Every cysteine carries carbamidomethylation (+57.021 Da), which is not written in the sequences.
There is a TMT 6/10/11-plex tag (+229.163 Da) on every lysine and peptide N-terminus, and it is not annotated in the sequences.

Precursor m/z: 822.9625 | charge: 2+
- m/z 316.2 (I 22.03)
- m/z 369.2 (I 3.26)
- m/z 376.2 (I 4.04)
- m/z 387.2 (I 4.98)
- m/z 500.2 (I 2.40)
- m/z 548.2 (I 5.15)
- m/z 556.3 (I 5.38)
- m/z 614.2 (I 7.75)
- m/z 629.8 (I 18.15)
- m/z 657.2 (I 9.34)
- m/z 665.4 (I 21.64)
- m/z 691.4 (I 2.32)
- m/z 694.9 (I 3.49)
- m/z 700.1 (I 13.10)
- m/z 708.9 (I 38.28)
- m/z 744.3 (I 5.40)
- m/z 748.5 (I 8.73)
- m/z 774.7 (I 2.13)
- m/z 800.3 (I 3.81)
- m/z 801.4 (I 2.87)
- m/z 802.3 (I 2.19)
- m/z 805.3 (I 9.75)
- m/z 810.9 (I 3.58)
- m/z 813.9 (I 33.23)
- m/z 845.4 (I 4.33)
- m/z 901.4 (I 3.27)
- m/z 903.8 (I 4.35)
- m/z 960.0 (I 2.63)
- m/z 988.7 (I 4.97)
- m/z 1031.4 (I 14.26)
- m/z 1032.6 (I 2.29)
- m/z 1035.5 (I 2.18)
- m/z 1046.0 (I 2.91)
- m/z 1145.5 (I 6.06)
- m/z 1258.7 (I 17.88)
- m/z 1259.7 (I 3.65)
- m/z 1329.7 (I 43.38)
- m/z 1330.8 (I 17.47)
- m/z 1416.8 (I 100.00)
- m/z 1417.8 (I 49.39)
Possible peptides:
1) LNVTSTWNLASPL: 99%
Chemical formula: C72[13C]4H122N17[15N]O22; Monoisotopic mass: 1643.9086 Da; Precursor mass error: +1.1 ppm; Intensity explained: 70%; Backbone bonds with an ion: 9 of 12; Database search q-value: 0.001; Protein's organism: Homo sapiens; Residues the ladder does not order: L1-V3, P12-L13
Peak annotations:
m/z 1416.8: b11
m/z 1417.8: b11 iso1
m/z 1329.7: b10
m/z 813.9: p-H2O++
m/z 316.2: y3
m/z 1258.7: b9
m/z 1330.8: b10 iso1
m/z 1031.4: b7
m/z 657.2: b4
m/z 614.2: y6
m/z 1145.5: b8
m/z 744.3: b5
m/z 556.3: b3
m/z 387.2: y4
m/z 845.4: b6
m/z 800.3: y7
m/z 1259.7: b9 iso1
m/z 901.4: y8
m/z 369.2: y4-H2O
m/z 500.2: y5
m/z 1032.6: b7 iso1

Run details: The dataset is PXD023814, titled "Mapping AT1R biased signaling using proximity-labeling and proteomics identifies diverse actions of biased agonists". The sample is from Homo sapiens. Recorded for this sample: material: cells (streptavidin-enriched proximity-labeled proteins); genotype: doxycycline-inducible AT1R-APEX overexpression; extract: biotin-streptavidin enrichment; method: TMT multiplexed labeling, Orbitrap. Protease used: trypsin. The fragments were produced by CID. Fragment masses are of low resolution, good to about 0.5 m/z.